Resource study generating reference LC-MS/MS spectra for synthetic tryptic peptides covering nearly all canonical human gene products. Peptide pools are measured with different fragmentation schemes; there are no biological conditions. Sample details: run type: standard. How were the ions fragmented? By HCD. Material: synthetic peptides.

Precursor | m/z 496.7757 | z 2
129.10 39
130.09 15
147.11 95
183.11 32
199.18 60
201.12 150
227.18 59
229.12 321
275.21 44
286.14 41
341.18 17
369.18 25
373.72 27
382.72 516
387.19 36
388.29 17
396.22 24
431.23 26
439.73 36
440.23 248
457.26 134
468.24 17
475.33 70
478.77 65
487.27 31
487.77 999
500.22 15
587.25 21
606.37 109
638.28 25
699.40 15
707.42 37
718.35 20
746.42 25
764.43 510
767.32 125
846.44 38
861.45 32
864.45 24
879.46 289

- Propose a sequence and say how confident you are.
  {"LDGTMSIKK": "very high, 99%"}

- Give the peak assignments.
  y1-18 (129.10), y1-17 (130.09), y1 (147.11), a2 (201.12), b2 (229.12), y2 (275.21), b3 (286.14), b4-18 (369.18), y7-18^2+ (373.72), y7^2+ (382.72), b4 (387.19), y3 (388.29), y8-18^2+ (431.23), y8^2+ (440.23), y4 (475.33), parent-18^2+ (487.77), b5-18 (500.22), b6-18 (587.25), y5 (606.37), y6 (707.42), b7 (718.35), y7-18 (746.42), y7 (764.43), b8 (846.44), y8-18 (861.45), y8 (879.46)